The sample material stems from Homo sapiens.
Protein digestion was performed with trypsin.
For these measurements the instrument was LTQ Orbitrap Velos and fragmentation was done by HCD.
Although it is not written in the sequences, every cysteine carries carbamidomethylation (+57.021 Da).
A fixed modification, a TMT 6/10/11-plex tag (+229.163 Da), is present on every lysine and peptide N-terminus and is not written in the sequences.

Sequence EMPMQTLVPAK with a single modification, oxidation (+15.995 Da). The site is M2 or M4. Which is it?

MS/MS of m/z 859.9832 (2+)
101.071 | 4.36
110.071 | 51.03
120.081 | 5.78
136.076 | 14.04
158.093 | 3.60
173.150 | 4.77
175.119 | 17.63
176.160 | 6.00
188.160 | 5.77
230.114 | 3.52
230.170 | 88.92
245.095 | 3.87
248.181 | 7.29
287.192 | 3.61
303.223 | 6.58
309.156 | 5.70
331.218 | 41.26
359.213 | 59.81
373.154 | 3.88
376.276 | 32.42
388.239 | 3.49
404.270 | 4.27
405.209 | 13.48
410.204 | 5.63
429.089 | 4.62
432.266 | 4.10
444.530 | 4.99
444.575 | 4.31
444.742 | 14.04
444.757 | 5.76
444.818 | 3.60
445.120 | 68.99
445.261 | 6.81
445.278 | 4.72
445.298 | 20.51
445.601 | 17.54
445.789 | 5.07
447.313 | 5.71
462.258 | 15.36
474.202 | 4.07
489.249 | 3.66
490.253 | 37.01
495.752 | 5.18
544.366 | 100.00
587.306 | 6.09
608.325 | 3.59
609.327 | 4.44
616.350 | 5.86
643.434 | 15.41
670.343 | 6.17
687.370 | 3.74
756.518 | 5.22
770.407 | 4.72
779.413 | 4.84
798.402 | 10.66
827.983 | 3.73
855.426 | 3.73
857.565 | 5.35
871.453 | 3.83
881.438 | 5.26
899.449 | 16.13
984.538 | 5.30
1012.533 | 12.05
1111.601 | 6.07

Judged by b(2) at 490.253 and b(3) at 587.306, the fit is to M4 and not to M2. M4 carries the modification: EMPM(+15.99)QTLVPAK.

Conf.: 0.99
Explained peaks:
ion	m/z
y(1)	376.28
y(2)	447.31
y(3)	544.37
y(4)	643.43
y(5)	756.52
y(6)	857.57
b(1)	359.21
b(2)	490.25
b(3)	587.31
b(4)-CH4SO	670.34
b(5)-CH4SO	798.40
b(6)-CH4SO	899.45
b(7)-CH4SO	1012.53
b(8)-CH4SO	1111.60
a(1)	331.22
a(2)	462.26
precursor-CH4SO^2+	827.98
internal PM(+15.99)Q	373.15
internal PM(+15.99)QT	474.20
imm. Q	101.07
whole tag	230.17